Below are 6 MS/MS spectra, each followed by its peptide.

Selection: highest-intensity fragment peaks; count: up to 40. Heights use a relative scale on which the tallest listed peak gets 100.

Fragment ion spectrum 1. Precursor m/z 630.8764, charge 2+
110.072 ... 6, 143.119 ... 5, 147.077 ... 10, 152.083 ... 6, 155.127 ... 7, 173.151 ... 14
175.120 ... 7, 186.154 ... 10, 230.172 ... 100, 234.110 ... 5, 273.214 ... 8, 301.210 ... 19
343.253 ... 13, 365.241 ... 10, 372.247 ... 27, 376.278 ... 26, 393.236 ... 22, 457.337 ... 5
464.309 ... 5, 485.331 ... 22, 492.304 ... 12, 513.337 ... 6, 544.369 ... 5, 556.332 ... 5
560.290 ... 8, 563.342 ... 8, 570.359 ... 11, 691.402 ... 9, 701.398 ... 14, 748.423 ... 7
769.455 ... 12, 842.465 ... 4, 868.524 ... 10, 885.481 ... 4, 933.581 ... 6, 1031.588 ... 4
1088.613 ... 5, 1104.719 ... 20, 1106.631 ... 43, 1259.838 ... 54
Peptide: (tmt)-YVAQGHK(tmt), probability 99%
Backbone bonds with an ion: 6 of 6
Interpreted peaks:
110.072 ... 6 <immonium H>, 143.119 ... 5 <unassigned>, 147.077 ... 10 <unassigned>, 152.083 ... 6 <unassigned>, 155.127 ... 7 <unassigned>, 173.151 ... 14 <unassigned>
175.120 ... 7 <unassigned>, 186.154 ... 10 <unassigned>, 230.172 ... 100 <tag ion>, 234.110 ... 5 <unassigned>, 273.214 ... 8 <unassigned>, 301.210 ... 19 <unassigned>
343.253 ... 13 <unassigned>, 365.241 ... 10 <a1>, 372.247 ... 27 <unassigned>, 376.278 ... 26 <y1>, 393.236 ... 22 <b1>, 457.337 ... 5 <unassigned>
464.309 ... 5 <a2>, 485.331 ... 22 <unassigned>, 492.304 ... 12 <b2>, 513.337 ... 6 <y2>, 544.369 ... 5 <unassigned>, 556.332 ... 5 <unassigned>
560.290 ... 8 <unassigned>, 563.342 ... 8 <b3>, 570.359 ... 11 <y3>, 691.402 ... 9 <b4>, 701.398 ... 14 <unassigned>, 748.423 ... 7 <b5>
769.455 ... 12 <y5>, 842.465 ... 4 <unassigned>, 868.524 ... 10 <y6>, 885.481 ... 4 <b6>, 933.581 ... 6 <unassigned>, 1031.588 ... 4 <unassigned>
1088.613 ... 5 <unassigned>, 1104.719 ... 20 <unassigned>, 1106.631 ... 43 <unassigned>, 1259.838 ... 54 <unassigned>

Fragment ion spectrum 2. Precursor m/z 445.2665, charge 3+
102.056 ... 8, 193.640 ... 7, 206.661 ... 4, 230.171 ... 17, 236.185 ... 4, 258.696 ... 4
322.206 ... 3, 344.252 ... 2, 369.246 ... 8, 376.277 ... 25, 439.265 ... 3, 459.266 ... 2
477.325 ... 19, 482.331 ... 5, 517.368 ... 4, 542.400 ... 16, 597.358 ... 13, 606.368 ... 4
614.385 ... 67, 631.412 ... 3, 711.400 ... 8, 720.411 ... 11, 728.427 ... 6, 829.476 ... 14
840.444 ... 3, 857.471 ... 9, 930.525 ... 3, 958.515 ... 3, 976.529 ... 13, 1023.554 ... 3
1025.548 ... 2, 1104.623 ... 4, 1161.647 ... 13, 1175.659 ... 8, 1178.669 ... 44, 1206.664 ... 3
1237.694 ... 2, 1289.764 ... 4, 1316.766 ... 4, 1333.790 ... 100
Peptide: (tmt)-RLDNETK(tmt), probability 99%
Backbone bonds with an ion: 5 of 6
From protein: Co-chaperonin GroES (groES, Q0KDR8)
Interpreted peaks:
102.056 ... 8 <immonium E>, 193.640 ... 7 <b1++>, 206.661 ... 4 <unassigned>, 230.171 ... 17 <tag ion>, 236.185 ... 4 <unassigned>, 258.696 ... 4 <unassigned>
322.206 ... 3 <unassigned>, 344.252 ... 2 <unassigned>, 369.246 ... 8 <unassigned>, 376.277 ... 25 <y1>, 439.265 ... 3 <precursor-H2O+++>, 459.266 ... 2 <unassigned>
477.325 ... 19 <y2>, 482.331 ... 5 <b2-NH3>, 517.368 ... 4 <unassigned>, 542.400 ... 16 <unassigned>, 597.358 ... 13 <b3-NH3>, 606.368 ... 4 <y3>
614.385 ... 67 <b3>, 631.412 ... 3 <unassigned>, 711.400 ... 8 <b4-NH3>, 720.411 ... 11 <y4>, 728.427 ... 6 <b4>, 829.476 ... 14 <a5>
840.444 ... 3 <b5-NH3>, 857.471 ... 9 <b5>, 930.525 ... 3 <a6>, 958.515 ... 3 <b6>, 976.529 ... 13 <unassigned>, 1023.554 ... 3 <unassigned>
1025.548 ... 2 <unassigned>, 1104.623 ... 4 <unassigned>, 1161.647 ... 13 <unassigned>, 1175.659 ... 8 <unassigned>, 1178.669 ... 44 <unassigned>, 1206.664 ... 3 <unassigned>
1237.694 ... 2 <unassigned>, 1289.764 ... 4 <unassigned>, 1316.766 ... 4 <unassigned>, 1333.790 ... 100 <precursor>

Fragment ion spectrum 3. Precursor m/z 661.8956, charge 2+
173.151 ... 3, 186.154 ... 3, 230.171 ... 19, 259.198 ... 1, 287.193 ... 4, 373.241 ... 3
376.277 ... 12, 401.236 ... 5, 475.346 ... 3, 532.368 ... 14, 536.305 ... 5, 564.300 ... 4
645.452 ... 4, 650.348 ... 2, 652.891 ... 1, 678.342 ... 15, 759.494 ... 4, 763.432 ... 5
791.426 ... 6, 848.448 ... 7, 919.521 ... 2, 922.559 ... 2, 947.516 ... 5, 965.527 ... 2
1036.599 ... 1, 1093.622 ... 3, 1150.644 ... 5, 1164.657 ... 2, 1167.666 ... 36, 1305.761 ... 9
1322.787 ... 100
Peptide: (tmt)-GNYNIGVK(tmt), probability 99%
Backbone bonds with an ion: 7 of 7
From protein: Large ribosomal subunit protein uL5 (rplE, Q0K631)
Interpreted peaks:
173.151 ... 3 <unassigned>, 186.154 ... 3 <unassigned>, 230.171 ... 19 <tag ion>, 259.198 ... 1 <a1>, 287.193 ... 4 <b1>, 373.241 ... 3 <a2>
376.277 ... 12 <y1>, 401.236 ... 5 <b2>, 475.346 ... 3 <y2>, 532.368 ... 14 <y3>, 536.305 ... 5 <a3>, 564.300 ... 4 <b3>
645.452 ... 4 <y4>, 650.348 ... 2 <a4>, 652.891 ... 1 <precursor-H2O++>, 678.342 ... 15 <b4>, 759.494 ... 4 <y5>, 763.432 ... 5 <a5>
791.426 ... 6 <b5>, 848.448 ... 7 <b6>, 919.521 ... 2 <a7>, 922.559 ... 2 <y6>, 947.516 ... 5 <b7>, 965.527 ... 2 <unassigned>
1036.599 ... 1 <y7>, 1093.622 ... 3 <unassigned>, 1150.644 ... 5 <unassigned>, 1164.657 ... 2 <unassigned>, 1167.666 ... 36 <unassigned>, 1305.761 ... 9 <unassigned>
1322.787 ... 100 <precursor>

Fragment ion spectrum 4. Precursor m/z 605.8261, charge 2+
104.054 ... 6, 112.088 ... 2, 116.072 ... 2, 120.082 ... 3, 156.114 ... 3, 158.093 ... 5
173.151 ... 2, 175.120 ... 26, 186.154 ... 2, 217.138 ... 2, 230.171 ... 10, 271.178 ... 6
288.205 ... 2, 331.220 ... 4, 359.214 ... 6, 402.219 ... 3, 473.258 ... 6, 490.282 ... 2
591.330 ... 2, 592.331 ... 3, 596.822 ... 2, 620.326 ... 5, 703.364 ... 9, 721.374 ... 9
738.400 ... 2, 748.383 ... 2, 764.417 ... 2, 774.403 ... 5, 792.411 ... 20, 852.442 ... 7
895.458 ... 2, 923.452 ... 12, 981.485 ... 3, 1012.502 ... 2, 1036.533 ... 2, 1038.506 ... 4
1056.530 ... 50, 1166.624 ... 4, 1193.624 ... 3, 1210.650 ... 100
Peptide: (tmt)-ENFTAMLR, probability 99%
Backbone bonds with an ion: 7 of 7
From protein: Malate dehydrogenase (mdh, Q0K8F5)
Interpreted peaks:
104.054 ... 6 <immonium M>, 112.088 ... 2 <immonium R-NH3>, 116.072 ... 2 <unassigned>, 120.082 ... 3 <immonium F>, 156.114 ... 3 <unassigned>, 158.093 ... 5 <y1-NH3>
173.151 ... 2 <unassigned>, 175.120 ... 26 <y1>, 186.154 ... 2 <unassigned>, 217.138 ... 2 <unassigned>, 230.171 ... 10 <tag ion>, 271.178 ... 6 <y2-NH3>
288.205 ... 2 <y2>, 331.220 ... 4 <a1>, 359.214 ... 6 <b1>, 402.219 ... 3 <y3-NH3>, 473.258 ... 6 <b2>, 490.282 ... 2 <y4>
591.330 ... 2 <y5>, 592.331 ... 3 <a3>, 596.822 ... 2 <precursor-H2O++>, 620.326 ... 5 <b3>, 703.364 ... 9 <b4-H2O>, 721.374 ... 9 <b4>
738.400 ... 2 <y6>, 748.383 ... 2 <unassigned>, 764.417 ... 2 <a5>, 774.403 ... 5 <b5-H2O>, 792.411 ... 20 <b5>, 852.442 ... 7 <y7>
895.458 ... 2 <a6>, 923.452 ... 12 <b6>, 981.485 ... 3 <unassigned>, 1012.502 ... 2 <unassigned>, 1036.533 ... 2 <b7>, 1038.506 ... 4 <unassigned>
1056.530 ... 50 <unassigned>, 1166.624 ... 4 <unassigned>, 1193.624 ... 3 <unassigned>, 1210.650 ... 100 <precursor>

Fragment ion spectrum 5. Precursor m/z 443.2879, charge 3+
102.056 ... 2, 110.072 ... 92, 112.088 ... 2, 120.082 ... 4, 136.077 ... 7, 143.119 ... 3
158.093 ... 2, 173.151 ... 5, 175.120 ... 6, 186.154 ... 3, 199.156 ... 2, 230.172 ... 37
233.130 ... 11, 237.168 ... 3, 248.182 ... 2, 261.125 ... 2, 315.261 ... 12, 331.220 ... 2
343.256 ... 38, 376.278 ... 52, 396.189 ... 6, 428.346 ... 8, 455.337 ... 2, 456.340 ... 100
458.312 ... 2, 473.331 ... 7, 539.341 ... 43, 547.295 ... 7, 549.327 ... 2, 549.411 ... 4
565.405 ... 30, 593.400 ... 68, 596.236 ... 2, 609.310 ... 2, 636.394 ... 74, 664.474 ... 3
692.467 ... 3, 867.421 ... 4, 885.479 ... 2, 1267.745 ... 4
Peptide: (tmt)-LLHVPYK(tmt), probability 85%
Backbone bonds with an ion: 6 of 6
Interpreted peaks:
102.056 ... 2 <unassigned>, 110.072 ... 92 <immonium H>, 112.088 ... 2 <unassigned>, 120.082 ... 4 <unassigned>, 136.077 ... 7 <immonium Y>, 143.119 ... 3 <unassigned>
158.093 ... 2 <unassigned>, 173.151 ... 5 <unassigned>, 175.120 ... 6 <unassigned>, 186.154 ... 3 <unassigned>, 199.156 ... 2 <unassigned>, 230.172 ... 37 <tag ion>
233.130 ... 11 <int(PY-CO)>, 237.168 ... 3 <unassigned>, 248.182 ... 2 <unassigned>, 261.125 ... 2 <int(PY)>, 315.261 ... 12 <a1>, 331.220 ... 2 <unassigned>
343.256 ... 38 <b1>, 376.278 ... 52 <y1>, 396.189 ... 6 <unassigned>, 428.346 ... 8 <a2>, 455.337 ... 2 <unassigned>, 456.340 ... 100 <b2>
458.312 ... 2 <unassigned>, 473.331 ... 7 <unassigned>, 539.341 ... 43 <y2>, 547.295 ... 7 <unassigned>, 549.327 ... 2 <unassigned>, 549.411 ... 4 <unassigned>
565.405 ... 30 <a3>, 593.400 ... 68 <b3>, 596.236 ... 2 <unassigned>, 609.310 ... 2 <unassigned>, 636.394 ... 74 <y3>, 664.474 ... 3 <a4>
692.467 ... 3 <b4>, 867.421 ... 4 <unassigned>, 885.479 ... 2 <unassigned>, 1267.745 ... 4 <unassigned>

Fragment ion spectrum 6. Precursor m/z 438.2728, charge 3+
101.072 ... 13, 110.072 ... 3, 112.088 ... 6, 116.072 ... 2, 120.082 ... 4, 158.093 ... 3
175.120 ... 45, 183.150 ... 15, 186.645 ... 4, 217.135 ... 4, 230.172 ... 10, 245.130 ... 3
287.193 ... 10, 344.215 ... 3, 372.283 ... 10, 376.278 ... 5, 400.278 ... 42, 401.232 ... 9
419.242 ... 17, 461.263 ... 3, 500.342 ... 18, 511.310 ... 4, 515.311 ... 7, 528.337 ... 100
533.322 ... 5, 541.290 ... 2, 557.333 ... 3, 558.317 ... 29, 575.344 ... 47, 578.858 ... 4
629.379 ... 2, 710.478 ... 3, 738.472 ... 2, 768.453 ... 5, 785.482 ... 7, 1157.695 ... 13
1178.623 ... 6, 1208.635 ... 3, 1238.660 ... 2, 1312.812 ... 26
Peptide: (tmt)-GLQPIPFRR, probability 99%
Backbone bonds with an ion: 5 of 8
From protein: Cysteine synthase (cysK2, Q0KAG7)
Interpreted peaks:
101.072 ... 13 <immonium Q>, 110.072 ... 3 <unassigned>, 112.088 ... 6 <immonium R-NH3>, 116.072 ... 2 <unassigned>, 120.082 ... 4 <immonium F>, 158.093 ... 3 <y1-NH3>
175.120 ... 45 <y1>, 183.150 ... 15 <unassigned>, 186.645 ... 4 <unassigned>, 217.135 ... 4 <int(PF-CO)>, 230.172 ... 10 <tag ion>, 245.130 ... 3 <int(PF)>
287.193 ... 10 <b1>, 344.215 ... 3 <unassigned>, 372.283 ... 10 <a2>, 376.278 ... 5 <unassigned>, 400.278 ... 42 <b2>, 401.232 ... 9 <int(PFR)>
419.242 ... 17 <unassigned>, 461.263 ... 3 <y3-NH3>, 500.342 ... 18 <a3>, 511.310 ... 4 <b3-NH3>, 515.311 ... 7 <unassigned>, 528.337 ... 100 <b3>
533.322 ... 5 <unassigned>, 541.290 ... 2 <unassigned>, 557.333 ... 3 <y4-H2O>, 558.317 ... 29 <y4-NH3>, 575.344 ... 47 <y4>, 578.858 ... 4 <unassigned>
629.379 ... 2 <unassigned>, 710.478 ... 3 <a5>, 738.472 ... 2 <b5>, 768.453 ... 5 <y6-NH3>, 785.482 ... 7 <y6>, 1157.695 ... 13 <unassigned>
1178.623 ... 6 <unassigned>, 1208.635 ... 3 <unassigned>, 1238.660 ... 2 <unassigned>, 1312.812 ... 26 <precursor>

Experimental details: Origin (species): Cupriavidus necator H16. The study examines how Cupriavidus necator H16 responds to nitrogen limitation, which induces PHA bioplastic production. Cells were grown 48 h in minimal gluconate medium with full or limited ammonium. They were compared by expression proteomics and by TMT-labelled thermal proteome profiling of intact cells across a heat gradient. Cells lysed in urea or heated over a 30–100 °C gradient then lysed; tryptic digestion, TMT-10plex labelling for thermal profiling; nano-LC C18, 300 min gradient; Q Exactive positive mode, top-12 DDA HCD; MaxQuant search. Protease used: trypsin. Instrument of acquisition: Q Exactive. The software merged each recognised isotope cluster into one peak at charge 1.